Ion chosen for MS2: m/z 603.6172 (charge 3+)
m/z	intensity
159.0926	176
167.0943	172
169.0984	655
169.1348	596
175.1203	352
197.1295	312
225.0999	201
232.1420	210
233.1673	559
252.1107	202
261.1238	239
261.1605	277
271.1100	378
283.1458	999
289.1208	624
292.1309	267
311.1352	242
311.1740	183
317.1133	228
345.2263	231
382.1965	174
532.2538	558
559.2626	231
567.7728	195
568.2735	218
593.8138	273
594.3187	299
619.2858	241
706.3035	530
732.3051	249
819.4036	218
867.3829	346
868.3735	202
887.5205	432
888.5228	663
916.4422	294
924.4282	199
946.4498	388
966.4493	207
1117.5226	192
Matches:
#1 YFIMHNSPLSNDNEK, probable
Modified residues: none
Calculated mass: 1807.8199 Da
Error: +5.4 ppm
Bond coverage: 3 of 14
Source protein: Glutaredoxin domain-containing protein (A0A8R2GBD8)
Protein positions: 211-225
Measured neutral mass: 1807.830 Da
Peak identities: 283.15 a2; 317.11 internal-SND; 559.26 y10^2+; 706.30 y6; 916.44 y8; 1117.52 y10

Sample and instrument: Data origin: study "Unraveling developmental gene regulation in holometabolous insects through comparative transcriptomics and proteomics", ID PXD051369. Species sampled: Bombyx mori. Sample conditions: material: whole animal; time: egg, freshly laid (white); stage: egg. The enzyme used for digestion was trypsin. Instrument: Orbitrap Exploris 480, HCD.